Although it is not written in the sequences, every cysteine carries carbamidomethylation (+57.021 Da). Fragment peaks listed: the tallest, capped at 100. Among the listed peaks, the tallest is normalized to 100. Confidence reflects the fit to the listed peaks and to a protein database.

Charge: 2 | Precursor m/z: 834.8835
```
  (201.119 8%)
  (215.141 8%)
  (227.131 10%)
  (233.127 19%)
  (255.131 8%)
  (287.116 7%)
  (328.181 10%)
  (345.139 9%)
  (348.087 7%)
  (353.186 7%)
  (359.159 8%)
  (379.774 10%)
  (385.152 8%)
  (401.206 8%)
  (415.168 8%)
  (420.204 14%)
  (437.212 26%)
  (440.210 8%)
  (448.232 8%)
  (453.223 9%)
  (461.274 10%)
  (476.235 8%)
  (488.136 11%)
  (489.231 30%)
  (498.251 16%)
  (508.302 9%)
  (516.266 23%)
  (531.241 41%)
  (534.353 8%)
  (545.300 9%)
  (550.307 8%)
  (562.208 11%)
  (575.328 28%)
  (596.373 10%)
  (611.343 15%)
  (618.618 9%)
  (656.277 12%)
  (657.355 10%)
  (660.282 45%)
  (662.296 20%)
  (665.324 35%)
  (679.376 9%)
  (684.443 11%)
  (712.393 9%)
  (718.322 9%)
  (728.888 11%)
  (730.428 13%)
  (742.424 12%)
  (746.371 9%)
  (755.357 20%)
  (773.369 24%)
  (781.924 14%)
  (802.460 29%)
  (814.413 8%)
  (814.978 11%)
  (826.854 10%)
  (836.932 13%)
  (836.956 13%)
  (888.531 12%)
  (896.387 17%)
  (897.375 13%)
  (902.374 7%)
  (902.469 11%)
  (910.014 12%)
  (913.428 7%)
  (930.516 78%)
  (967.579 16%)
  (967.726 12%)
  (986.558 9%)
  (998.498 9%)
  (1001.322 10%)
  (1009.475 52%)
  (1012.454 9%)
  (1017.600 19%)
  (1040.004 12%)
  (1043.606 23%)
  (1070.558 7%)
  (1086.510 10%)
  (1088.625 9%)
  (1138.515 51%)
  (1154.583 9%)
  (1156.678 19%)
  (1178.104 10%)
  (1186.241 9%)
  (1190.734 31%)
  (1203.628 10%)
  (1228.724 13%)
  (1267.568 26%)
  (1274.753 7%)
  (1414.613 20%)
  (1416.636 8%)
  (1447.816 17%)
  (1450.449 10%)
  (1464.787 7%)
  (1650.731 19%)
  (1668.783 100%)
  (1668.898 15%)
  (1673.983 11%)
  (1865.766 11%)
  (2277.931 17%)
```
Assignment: (+26)-VEFEELCADLFDR
P(correct): 90%
PTMs: an acetaldehyde adduct on the N-terminus; Calculated mass: 1667.7501 Da; Precursor mass error: +1.4 ppm; Explained intensity: 24%; Cleavages seen: 8 of 12; Order taken from the database: V1-E2, C7-A8, F11-R13
Peak identities:
1009.475: y8
1138.515: y9
660.282: b5
531.241: b4
665.324: y5
437.212: y3
1267.568: y10
773.369: b6
1414.613: y11
755.357: b6-H2O
896.387: y7
255.131: b2
550.307: y4

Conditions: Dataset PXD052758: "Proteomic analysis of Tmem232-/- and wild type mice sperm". The sample was prepared from Mus musculus. The sample: material: sperm from caudal epididymis; time: 8 weeks old; multiplexed genotypes: Tmem232 knockout and wild type. Enzyme used for proteolysis: trypsin. Mass spectrometer used: timsTOF Pro. Where isotope peaks gave a fragment's charge, it was converted to its singly charged m/z.